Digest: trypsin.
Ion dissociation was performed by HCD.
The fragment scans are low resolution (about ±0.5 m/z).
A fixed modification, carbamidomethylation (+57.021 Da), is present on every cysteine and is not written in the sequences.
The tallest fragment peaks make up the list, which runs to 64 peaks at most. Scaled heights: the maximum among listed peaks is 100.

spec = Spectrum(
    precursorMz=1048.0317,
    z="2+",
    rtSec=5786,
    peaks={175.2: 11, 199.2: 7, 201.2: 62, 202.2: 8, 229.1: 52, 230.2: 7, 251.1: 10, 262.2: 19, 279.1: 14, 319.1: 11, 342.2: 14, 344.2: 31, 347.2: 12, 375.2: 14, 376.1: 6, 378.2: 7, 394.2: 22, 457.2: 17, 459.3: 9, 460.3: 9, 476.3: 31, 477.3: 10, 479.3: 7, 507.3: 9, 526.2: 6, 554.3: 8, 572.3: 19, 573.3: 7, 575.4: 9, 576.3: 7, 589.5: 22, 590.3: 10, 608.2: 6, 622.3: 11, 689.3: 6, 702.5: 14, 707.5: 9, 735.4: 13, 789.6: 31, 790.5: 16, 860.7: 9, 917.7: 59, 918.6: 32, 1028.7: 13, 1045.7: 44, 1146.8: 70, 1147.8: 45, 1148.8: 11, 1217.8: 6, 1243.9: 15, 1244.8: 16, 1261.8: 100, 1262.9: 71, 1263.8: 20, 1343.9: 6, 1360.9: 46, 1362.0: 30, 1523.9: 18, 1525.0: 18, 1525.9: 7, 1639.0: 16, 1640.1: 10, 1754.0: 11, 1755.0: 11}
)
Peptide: DLLDDYVN[Deamidated]TQGASLLTLSR
Confidence: 0.95
PTMs: deamidation on N8
Molecular formula: C90H147N23O34
Error: +0.4 ppm
Explained intensity: 81%
Bonds covered: 17 of 18
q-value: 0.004
Measured neutral mass: 2094.049 Da
Residues whose order the peaks leave open: D1-L2
Peak labels:
175.2 → y1
201.2 → a2
229.1 → b2
262.2 → y2
342.2 → b3
375.2 → y3
457.2 → b4
459.3 → y4-NH3 or y9^2
476.3 → y4
477.3 → y4 isotope
554.3 → b5-H2O
572.3 → b5
573.3 → b5 isotope
589.5 → y5
590.3 → y5 isotope
702.5 → y6
707.5 → a6
735.4 → b6
789.6 → y7
790.5 → y7 isotope
860.7 → y8
917.7 → y9
918.6 → y9 isotope
1028.7 → y10-NH3
1045.7 → y10
1146.8 → y11
1147.8 → y11 isotope
1217.8 → b11-H2O
1243.9 → y12-H2O
1244.8 → y12-NH3
1261.8 → y12
1262.9 → y12 isotope
1343.9 → y13-NH3
1360.9 → y13
1362.0 → y13 isotope
1523.9 → y14
1525.0 → y14 isotope
1639.0 → y15
1640.1 → y15 isotope
1754.0 → y16
1755.0 → y16 isotope